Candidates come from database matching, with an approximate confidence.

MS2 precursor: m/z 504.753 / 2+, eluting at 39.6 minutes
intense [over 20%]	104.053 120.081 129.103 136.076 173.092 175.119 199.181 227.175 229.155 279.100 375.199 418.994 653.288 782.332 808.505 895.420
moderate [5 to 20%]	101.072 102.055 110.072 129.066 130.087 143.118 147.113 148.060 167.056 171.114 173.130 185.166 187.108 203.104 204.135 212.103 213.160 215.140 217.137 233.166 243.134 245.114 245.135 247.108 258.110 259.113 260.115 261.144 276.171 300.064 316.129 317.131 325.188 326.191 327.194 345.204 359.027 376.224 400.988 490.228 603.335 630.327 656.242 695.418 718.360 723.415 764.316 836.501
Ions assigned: y(1) 175.119, y(3) 375.199, y(4) 490.228, y(5) 653.288, y(6) 782.332, y(7) 895.420, b(2) 227.175, y(6)-18 764.316, a(2) 199.181, imm E 102.055, imm Y 136.076
Suggested sequence: LLEYDAER
Estimated confidence: high, 99%
Modified residues: none
Elemental formula: C44H69N11O16
Explained intensity: 38%
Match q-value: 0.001
Source protein: PUA domain-containing protein (Mp_4g12650, A0AAF6B991)
Position in protein: 208-215
Taxon: Marchantia polymorpha

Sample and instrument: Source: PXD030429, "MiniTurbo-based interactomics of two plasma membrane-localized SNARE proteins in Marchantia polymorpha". The specimen is from Marchantia polymorpha. The proteins underwent trypsin digestion. Measured on Q Exactive (HCD).